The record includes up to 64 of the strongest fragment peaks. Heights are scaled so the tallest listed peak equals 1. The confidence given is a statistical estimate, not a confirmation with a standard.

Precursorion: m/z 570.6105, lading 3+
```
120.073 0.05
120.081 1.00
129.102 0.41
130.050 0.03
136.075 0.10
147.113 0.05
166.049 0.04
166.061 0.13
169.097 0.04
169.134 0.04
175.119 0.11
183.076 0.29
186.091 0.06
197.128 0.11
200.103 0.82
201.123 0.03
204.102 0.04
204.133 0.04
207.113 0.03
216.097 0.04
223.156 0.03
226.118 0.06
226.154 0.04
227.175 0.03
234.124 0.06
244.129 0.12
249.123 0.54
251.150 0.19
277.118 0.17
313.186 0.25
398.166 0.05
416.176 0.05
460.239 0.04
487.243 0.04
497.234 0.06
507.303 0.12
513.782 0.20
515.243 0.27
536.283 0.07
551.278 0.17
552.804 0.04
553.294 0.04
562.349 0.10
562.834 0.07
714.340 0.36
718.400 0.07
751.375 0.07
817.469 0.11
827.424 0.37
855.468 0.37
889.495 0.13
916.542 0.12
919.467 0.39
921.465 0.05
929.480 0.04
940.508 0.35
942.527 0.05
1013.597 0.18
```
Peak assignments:
y1 +R: 175.12
y4 +LM[Oxidation]T: 536.28
y6 +SQ: 751.38
y8 +PA: 919.47
y8(2+): 460.24
b2 +FE: 277.12
y8-CH4SO: 855.47
a2: 249.12
internal-GDDK: 416.18
F immonium: 120.08
Rank 1: FEGDDKVPASQLM[Oxidation]TR
Chance of being right: 90%
PTMs: oxidation on M13
Calculated mass: 1708.8090 Da
Explained intensity: 32%
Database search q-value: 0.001
Organism: Caulobacter vibrioides
Order not fixed by the main ion series: F1-E2, G3-V7, P8-A9, S10-Q11, L12-T14
Probable co-eluting peptide: AQILYSTTSR, charge 2, m/z 570.31; its peaks: b2 200.10, b3 313.19, y5 551.28, y6 714.34, y7 827.42, y8 940.51

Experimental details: Organism of origin: Caulobacter vibrioides. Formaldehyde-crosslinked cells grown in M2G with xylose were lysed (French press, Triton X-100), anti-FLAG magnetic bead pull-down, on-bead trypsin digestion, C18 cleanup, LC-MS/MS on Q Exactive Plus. Sample details: strain: NA1000 derivative; material: cells; extract: anti-FLAG co-immunoprecipitation after formaldehyde crosslinking. Protease used: trypsin. The peptide ions were fragmented by HCD; the mass spectrometer was Q Exactive Plus.